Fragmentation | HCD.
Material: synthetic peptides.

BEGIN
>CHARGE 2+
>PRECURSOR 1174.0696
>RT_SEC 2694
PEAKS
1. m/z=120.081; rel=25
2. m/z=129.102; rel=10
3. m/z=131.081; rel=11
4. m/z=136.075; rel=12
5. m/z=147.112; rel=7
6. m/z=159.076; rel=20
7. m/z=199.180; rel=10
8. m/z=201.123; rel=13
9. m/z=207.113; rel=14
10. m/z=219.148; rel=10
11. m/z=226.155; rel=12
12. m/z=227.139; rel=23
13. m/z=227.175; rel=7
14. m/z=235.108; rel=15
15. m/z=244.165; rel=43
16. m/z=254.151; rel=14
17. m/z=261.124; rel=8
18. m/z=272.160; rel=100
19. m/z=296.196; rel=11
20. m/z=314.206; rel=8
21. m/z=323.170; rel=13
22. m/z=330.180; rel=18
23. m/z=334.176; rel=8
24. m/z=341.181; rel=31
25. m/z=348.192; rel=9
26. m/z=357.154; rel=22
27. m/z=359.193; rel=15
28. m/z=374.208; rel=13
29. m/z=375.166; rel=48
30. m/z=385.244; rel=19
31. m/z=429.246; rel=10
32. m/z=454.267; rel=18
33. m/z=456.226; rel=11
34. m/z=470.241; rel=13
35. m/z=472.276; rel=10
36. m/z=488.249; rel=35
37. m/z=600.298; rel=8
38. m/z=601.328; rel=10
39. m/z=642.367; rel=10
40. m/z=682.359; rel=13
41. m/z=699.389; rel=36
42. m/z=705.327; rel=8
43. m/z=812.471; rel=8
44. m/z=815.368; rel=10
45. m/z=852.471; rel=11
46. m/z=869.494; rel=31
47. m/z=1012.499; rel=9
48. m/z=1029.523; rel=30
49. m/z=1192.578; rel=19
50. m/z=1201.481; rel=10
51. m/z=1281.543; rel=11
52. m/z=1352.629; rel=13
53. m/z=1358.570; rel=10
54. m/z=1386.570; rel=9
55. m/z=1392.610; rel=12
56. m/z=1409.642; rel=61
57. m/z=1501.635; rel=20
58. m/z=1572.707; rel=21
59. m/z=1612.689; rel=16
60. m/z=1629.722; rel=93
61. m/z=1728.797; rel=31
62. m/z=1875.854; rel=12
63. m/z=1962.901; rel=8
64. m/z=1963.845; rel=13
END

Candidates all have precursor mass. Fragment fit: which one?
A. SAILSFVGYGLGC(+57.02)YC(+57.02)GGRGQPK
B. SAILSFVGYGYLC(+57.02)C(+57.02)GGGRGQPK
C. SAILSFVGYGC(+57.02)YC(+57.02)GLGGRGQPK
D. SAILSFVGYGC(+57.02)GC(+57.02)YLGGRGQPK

C

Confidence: 0.99
Assignments: {"imm. F": 120.081, "y1-H2O": 129.102, "a2": 131.081, "imm. Y": 136.075, "y1": 147.112, "b2": 159.076, "IL-CO internal": 199.180, "LS internal": 201.123, "SF-CO internal": 207.113, "y2-H2O": 226.155, "y2-NH3": 227.139, "IL internal": 227.175, "SF internal": 235.108, "y2": 244.165, "b3-H2O": 254.151, "b3": 272.160, "ILS-H2O internal": 296.196, "ILS internal": 314.206, "LSF-H2O internal": 330.180, "SFV internal": 334.176, "LSF internal": 348.192, "b4": 385.244, "y4": 429.246, "b5-H2O": 454.267, "b5": 472.276, "b6-H2O": 601.328, "y6": 642.367, "y7-NH3": 682.359, "y7": 699.389, "y13^2+": 705.327, "y8": 812.471, "y15^2+": 815.368, "y9-NH3": 852.471, "y9": 869.494, "y10-NH3": 1012.499, "y10": 1029.523, "y11": 1192.578, "y12": 1352.629, "y13-NH3": 1392.610, "y13": 1409.642, "y14": 1572.707, "y15-NH3": 1612.689, "y15": 1629.722, "y16": 1728.797, "y17": 1875.854, "y18": 1962.901}